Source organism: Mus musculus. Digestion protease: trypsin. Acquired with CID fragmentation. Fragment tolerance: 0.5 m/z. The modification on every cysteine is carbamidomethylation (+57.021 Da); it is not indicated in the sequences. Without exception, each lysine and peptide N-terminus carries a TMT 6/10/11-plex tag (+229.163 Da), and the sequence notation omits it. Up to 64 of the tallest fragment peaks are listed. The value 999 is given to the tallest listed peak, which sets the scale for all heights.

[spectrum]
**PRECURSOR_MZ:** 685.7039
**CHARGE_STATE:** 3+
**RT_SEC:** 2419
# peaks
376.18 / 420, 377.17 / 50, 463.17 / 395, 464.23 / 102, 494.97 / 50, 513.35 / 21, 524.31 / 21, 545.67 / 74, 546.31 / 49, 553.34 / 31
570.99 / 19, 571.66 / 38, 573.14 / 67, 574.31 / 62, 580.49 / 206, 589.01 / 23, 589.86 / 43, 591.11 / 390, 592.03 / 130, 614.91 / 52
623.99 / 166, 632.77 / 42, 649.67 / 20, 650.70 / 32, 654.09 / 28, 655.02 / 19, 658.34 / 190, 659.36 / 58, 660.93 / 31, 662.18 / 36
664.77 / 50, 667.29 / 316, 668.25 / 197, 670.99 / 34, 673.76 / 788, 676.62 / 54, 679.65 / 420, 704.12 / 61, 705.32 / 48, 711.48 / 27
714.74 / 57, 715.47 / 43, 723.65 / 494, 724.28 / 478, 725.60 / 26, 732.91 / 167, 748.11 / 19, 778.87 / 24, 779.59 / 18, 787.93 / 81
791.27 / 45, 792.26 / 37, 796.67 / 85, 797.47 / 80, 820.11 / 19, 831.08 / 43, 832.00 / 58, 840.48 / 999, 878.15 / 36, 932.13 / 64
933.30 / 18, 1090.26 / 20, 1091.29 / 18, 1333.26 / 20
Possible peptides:
1. AQSTDSLGTSSSLQSK (confidence 99%)
Modifications: only the fixed ones
Molecular formula: C79[13C]8H149N21[15N]2O33
Monoisotopic mass: 2054.0897 Da
Mass error: +0.1 ppm
Matched intensity: 61%
Backbone bonds with an ion: 7 of 15
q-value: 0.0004
From protein: Rab GTPase-binding effector protein 1 (Rabep1, O35551)
Protein's organism: Mus musculus
Measured neutral mass: 2054.090 Da
Order not shown by the fragments: A1-D5, S6-L7, G8-T9, S12-L13
Labelled peaks:
376.18 → y1 +K
463.17 → y2 +S
591.11 → y3 +Q
791.27 → y5 +SL
662.18 → y11++
932.13 → b7
1090.26 → b9 +GT
545.67 → b9++
632.77 → b11++ +SS
732.91 → b13++ +SL
796.67 → b14++ +Q
840.48 → b15++ +S
573.14 → y3-H2O
667.29 → b12-H2O++
723.65 → b13-H2O++
787.93 → b14-H2O++
580.49 → b10-H2O++ or b10-NH3++
623.99 → b11-H2O++ or b11-NH3++
679.65 → precursor-H2O+++
377.17 → y1 M+1
464.23 → y2 M+1
592.03 → y3 M+1
933.30 → b7 M+1